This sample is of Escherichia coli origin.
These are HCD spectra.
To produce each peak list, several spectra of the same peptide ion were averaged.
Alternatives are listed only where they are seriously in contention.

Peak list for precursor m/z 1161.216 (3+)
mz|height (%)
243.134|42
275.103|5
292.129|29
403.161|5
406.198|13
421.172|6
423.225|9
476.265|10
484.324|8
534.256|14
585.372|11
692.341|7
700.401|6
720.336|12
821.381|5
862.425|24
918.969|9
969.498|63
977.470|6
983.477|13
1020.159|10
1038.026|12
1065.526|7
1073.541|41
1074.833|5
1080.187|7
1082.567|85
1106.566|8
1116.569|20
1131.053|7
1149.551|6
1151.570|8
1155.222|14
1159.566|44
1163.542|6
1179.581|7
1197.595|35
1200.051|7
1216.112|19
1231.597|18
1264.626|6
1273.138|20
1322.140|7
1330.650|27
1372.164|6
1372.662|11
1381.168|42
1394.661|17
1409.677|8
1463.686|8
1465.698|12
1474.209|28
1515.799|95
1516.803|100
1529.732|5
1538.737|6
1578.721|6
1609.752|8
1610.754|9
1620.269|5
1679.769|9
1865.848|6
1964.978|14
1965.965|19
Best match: LEYQWTN[Deamidated]N[Deamidated]IGDAHTIGTRPDN[Deamidated]GMLSLGVSYR
Estimated probability: 0.85
Alternative assignments: LEYQ[Deamidated]WTN[Deamidated]NIGDAHTIGTRPDN[Deamidated]GMLSLGVSYR (0.10)
Too few site-determining ions to place the modification firmly.
Elemental formula: C151H229N41O52S
Theoretical neutral mass: 3480.6256 Da
Intensity explained: 49%
Bond coverage: 16 of 30
Protein's organism: Escherichia coli
Stretches of unproven order: L1-E2, G16-R18, P19-D20, G22-R31
Peak annotations for the leading candidate: 1082.567: y10 | 969.498: y18(2+) | 1159.566: y22(2+) | 243.134: b2 | 1073.541: y20(2+) | 1197.595: y11 | 292.129: int YQ | 862.425: y16(2+) | 1216.112: y23(2+) | 534.256: b4 | 1155.222: precursor-H2O(3+) | 406.198: b3 | 1038.026: y19(2+) | 1465.698: y27-H2O(2+) | 720.336: b5 | 1372.662: y26-H2O(2+) | 918.969: y17(2+) | 1409.677: y13 | 1322.140: y25-H2O(2+) | 1131.053: y21(2+) | 1179.581: y11-H2O | 692.341: a5 | 1538.737: y28(2+) | 421.172: int EYQ | 1264.626: y24-H2O(2+) | 1620.269: y29(2+) | 821.381: b6 | 1529.732: y28-H2O(2+) | 403.161: int WTN[Deamidated]